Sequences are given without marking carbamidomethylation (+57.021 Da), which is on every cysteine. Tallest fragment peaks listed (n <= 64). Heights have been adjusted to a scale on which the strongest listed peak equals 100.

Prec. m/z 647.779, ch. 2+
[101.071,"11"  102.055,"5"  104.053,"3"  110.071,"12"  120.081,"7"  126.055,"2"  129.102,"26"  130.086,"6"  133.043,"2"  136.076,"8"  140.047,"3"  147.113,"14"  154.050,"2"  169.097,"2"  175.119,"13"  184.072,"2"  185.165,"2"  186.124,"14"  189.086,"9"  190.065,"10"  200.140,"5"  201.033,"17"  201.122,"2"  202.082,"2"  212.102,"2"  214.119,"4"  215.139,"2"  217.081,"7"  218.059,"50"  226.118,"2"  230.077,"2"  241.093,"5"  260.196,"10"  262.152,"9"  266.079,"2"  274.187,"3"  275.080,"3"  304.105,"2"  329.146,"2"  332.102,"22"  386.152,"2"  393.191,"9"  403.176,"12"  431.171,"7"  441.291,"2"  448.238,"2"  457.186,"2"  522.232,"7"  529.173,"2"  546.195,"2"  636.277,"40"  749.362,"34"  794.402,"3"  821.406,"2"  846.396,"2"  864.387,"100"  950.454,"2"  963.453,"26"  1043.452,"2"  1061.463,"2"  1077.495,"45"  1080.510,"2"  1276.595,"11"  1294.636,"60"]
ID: GCNVDINEMSR [confident]
Elemental formula: C49H83N17O20S2
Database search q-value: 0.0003
Measured neutral mass: 1293.543 Da
Order not fixed by the main ion series: G1-C2
Peaks accounted for: E immonium (102.055), M immonium (104.053), C(cam) immonium (133.043), y1+ (175.119), internal-NV-CO (186.124), a2+ (190.065), internal-NV (214.119), b2+ (218.059), y2+ (262.152), internal-CN (275.080), a3+ (304.105), internal-NVD (329.146), b3+ (332.102), y3+ (393.191), a4+ (403.176), b4+ (431.171), y4+ (522.232), b5-NH3+ (529.173), b5+ (546.195), y5+ (636.277), y6+ (749.362), y7+ (864.387), y8+ (963.453), y9+ (1077.495)

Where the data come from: This sample is of Nematostella vectensis origin. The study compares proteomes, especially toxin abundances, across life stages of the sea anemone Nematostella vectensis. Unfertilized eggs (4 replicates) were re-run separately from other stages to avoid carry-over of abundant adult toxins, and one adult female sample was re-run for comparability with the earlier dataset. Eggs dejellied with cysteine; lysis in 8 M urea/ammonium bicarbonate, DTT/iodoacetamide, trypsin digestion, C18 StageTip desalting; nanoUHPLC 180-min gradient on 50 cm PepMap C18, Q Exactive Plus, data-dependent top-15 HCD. Digestion of the proteins employed trypsin. Fragments with a clear isotope pattern were recalculated as singly charged ions.